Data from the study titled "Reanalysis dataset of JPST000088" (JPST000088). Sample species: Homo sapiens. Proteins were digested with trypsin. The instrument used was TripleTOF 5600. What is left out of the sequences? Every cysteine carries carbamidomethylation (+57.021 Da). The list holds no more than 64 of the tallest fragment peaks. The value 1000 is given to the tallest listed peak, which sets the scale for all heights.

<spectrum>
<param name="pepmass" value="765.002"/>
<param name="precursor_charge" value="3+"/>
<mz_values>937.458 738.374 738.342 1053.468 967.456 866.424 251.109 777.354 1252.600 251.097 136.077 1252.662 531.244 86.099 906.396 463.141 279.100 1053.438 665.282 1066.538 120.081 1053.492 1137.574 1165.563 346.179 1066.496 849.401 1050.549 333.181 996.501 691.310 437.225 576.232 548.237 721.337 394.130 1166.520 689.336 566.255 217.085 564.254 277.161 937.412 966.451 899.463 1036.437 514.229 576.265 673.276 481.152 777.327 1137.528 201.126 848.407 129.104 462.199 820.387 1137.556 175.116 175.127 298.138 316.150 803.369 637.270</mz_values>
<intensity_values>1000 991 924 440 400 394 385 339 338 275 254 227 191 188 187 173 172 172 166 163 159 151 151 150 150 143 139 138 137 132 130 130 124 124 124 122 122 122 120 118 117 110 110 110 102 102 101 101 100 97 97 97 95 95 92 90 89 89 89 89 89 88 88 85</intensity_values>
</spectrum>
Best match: SESNLSSVCYIFESNNEGEK 90%
Modifications: only the fixed ones
Formula: C95H145N25O39S
Calculated mass: 2291.9852 Da
Matched intensity: 17%
Cleavages seen: 8 of 19
Protein match: DCC-interacting protein 13-alpha (APPL1, Q9UKG1)
Taxon: Homo sapiens
Matched peaks:
| m/z | ion |
|---|---|
| 86.099 | imm(L/I) |
| 120.081 | imm(F) |
| 129.104 | y1-H2O |
| 136.077 | imm(Y) |
| 217.085 | b2 |
| 316.150 | y3-NH3 |
| 333.181 | y3 |
| 531.244 | b5 |
| 576.265 | y5 |
| 673.276 | y6-NH3 |
| 777.327 | y7 |
| 906.396 | y8 |
| 1036.437 | y9-NH3 |
| 1053.438 | y9 |
| 1166.520 | y10 |